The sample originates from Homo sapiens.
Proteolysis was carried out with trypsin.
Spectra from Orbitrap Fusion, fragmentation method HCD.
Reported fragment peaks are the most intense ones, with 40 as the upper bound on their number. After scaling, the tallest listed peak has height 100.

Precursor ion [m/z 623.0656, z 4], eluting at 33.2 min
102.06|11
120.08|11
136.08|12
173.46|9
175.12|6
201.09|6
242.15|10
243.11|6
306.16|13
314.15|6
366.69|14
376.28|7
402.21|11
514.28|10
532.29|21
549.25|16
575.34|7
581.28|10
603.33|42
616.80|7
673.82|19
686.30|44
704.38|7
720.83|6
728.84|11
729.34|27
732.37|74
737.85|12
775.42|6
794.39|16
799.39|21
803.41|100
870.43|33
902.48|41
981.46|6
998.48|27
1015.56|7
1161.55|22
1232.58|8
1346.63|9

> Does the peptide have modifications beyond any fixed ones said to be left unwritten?
Yes, the peptide has a TMT 6/10/11-plex tag on the N-terminus.

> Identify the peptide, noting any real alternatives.
(tmt)-GTGSAEAVLQNAYQAIHNEMR
Conf.: 0.99
Other contenders: none

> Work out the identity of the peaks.
* 175.12 = y1
* 306.16 = y2
* 549.25 = y4
* 686.30 = y5
* 799.39 = y6
* 870.43 = y7
* 998.48 = y8
* 1161.55 = y9
* 581.28 = y9(2+)
* 1232.58 = y10
* 616.80 = y10(2+)
* 1346.63 = y11
* 673.82 = y11(2+)
* 737.85 = y12(2+)
* 794.39 = y13(2+)
* 532.29 = b4
* 603.33 = b5
* 732.37 = b6
* 803.41 = b7
* 902.48 = b8
* 1015.56 = b9
* 981.46 = y8-NH3
* 728.84 = y12-H2O(2+)
* 729.34 = y12-NH3(2+)
* 514.28 = b4-H2O
* 575.34 = a5
* 704.38 = a6
* 775.42 = a7
* 201.09 = int AE
* 242.15 = int LQ
* 243.11 = int QN
* 314.15 = int QNA
* 102.06 = imm(E)
* 136.08 = imm(Y)

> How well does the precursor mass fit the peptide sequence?
Computed m/z 623.0656, giving +0.1 ppm error.